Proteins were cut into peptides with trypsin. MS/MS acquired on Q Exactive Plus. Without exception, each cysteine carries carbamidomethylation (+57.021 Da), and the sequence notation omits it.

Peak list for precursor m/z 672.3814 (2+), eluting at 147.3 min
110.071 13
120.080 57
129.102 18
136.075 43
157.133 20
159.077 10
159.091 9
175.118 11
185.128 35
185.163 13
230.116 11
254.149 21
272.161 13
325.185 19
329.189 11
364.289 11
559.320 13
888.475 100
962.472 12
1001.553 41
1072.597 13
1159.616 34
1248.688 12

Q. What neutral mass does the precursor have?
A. Subtract 1.00728 from the m/z and multiply the result by 2: 1342.748 Da.

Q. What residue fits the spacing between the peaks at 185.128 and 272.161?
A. Observed difference: 87.033. Matching residue: serine (S). Residue mass: 87.032.

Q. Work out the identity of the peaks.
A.
y8: 888.48
y9: 1001.55
b2: 185.13
y11: 1159.62
b3-H2O: 254.15
a2: 157.13
b4-H2O: 325.19
y5: 559.32
y10: 1072.60
b3: 272.16
y1: 175.12
internal SA: 159.08

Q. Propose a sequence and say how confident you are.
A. {"ALSAISELIEAAR": "99%"}

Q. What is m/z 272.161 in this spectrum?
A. The ion b3 accounts for m/z 272.161: the first 3 residues (ALS), charge 1+.